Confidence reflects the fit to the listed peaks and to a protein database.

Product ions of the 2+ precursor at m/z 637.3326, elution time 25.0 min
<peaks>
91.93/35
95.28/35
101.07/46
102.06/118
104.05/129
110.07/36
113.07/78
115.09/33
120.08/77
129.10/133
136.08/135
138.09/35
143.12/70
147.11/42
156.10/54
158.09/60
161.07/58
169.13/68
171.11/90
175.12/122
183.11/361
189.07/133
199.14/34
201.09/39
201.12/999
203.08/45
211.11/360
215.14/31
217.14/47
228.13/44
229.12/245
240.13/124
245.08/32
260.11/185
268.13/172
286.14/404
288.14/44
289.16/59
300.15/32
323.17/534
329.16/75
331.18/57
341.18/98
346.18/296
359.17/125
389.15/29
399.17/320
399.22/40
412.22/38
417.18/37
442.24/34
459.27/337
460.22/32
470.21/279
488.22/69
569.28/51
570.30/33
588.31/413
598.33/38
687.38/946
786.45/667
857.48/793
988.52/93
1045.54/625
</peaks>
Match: EVGMAVVELGGGR (99%)
Precursor error: +0.8 ppm; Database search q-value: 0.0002; Protein: thymidine phosphorylase (pdp, B5Y8P2); Residues: 347-359; Species: Coprothermobacter proteolyticus; Measured neutral mass: 1272.651 Da; Order not shown by the fragments: E1-V2
Annotated peaks:
* 201.12 = a2+
* 687.38 = y7+
* 857.48 = y9+
* 786.45 = y8+
* 1045.54 = y11+
* 588.31 = y6+
* 286.14 = b3+
* 211.11 = b2-H2O+
* 459.27 = y5+
* 399.17 = b4-H2O+
* 346.18 = y4+
* 470.21 = b5-H2O+
* 229.12 = b2+
* 260.11 = int GMA
* 268.13 = b3-H2O+
* 189.07 = int GM
* 104.05 = M immonium
* 359.17 = int VGMA
* 175.12 = y1+
* 102.06 = a1+
* 988.52 = y10+
* 171.11 = int AV
* 329.16 = y4-NH3+
* 143.12 = int AV-CO
* 488.22 = b5+
* 158.09 = y1-NH3+
* 289.16 = y3+
* 161.07 = int GM-CO
* 569.28 = b6-H2O+
* 203.08 = int MA
* 228.13 = int LGG
* 288.14 = int VGM
* 399.22 = int AVVE
* 417.18 = b4+
* 442.24 = y5-NH3+
* 199.14 = int VV
* 570.30 = y6-H2O+
* 460.22 = a5+
* 300.15 = int ELG

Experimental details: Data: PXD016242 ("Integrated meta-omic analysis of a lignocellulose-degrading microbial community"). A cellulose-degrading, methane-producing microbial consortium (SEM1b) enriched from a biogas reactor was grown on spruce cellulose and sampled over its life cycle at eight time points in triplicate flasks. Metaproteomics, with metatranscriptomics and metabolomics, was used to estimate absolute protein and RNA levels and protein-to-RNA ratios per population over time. Sample details: organism: SEM1b microbial consortium (Ruminiclostridium thermocellum, Coprothermobacter proteolyticus, Methanothermobacter thermautotrophicus and others); material: cells from culture; medium: spruce cellulose medium; time: 13 h. Proteolysis was carried out with trypsin. Instrument and fragmentation method: Q Exactive, HCD.